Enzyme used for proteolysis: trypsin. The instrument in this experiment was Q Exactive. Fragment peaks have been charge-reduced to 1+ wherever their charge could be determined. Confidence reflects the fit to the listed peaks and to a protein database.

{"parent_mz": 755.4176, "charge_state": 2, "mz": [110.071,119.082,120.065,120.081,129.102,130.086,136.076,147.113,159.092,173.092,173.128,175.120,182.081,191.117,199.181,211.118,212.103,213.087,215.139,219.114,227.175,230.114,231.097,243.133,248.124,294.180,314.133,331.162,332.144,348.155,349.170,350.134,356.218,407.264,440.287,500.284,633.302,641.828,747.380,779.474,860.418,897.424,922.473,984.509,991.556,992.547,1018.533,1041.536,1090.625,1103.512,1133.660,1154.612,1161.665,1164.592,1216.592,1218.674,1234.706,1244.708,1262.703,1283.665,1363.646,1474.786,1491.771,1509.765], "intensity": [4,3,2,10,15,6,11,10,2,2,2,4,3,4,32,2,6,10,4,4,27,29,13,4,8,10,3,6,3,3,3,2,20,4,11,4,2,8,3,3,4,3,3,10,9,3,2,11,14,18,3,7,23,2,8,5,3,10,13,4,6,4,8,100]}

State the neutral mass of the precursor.
Subtract 1.00728 from the m/z and multiply the result by 2: 1508.821 Da.

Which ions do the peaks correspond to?
- 120.065: y1 +T
- 248.124: y2 +Q
- 349.170: y3 +T
- 984.509: y9
- 1041.536: y10 +G
- 1154.612: y11 +L
- 1283.665: y12 +E
- 227.175: b2 +LL
- 356.218: b3 +E
- 779.474: b7
- 991.556: b9 +PD
- 1090.625: b10 +V
- 1161.665: b11 +A
- 1262.703: b12 +T
- 230.114: y2-H2O
- 231.097: y2-NH3
- 331.162: y3-H2O
- 332.144: y3-NH3
- 1244.708: b12-H2O
- 199.181: a2
- 1133.660: a11
- 1234.706: a12
- 173.092: internal-AT
- 213.087: internal-PD
- 215.139: internal-LE-CO
- 243.133: internal-LE

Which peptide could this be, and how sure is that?
LLELGPRPDVATQT
Confidence in the match: very high, 99%

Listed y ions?
y1, y2, y3, y9, y10, y11 and y12.

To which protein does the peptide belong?
Coatomer subunit alpha (NEMVEDRAFT_v1g187173, A7S9A4), residues 1128 to 1141.

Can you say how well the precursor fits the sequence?
Error in ppm: +0.5 (calculated m/z 755.4172).

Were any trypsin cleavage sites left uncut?
Missed sites: 0.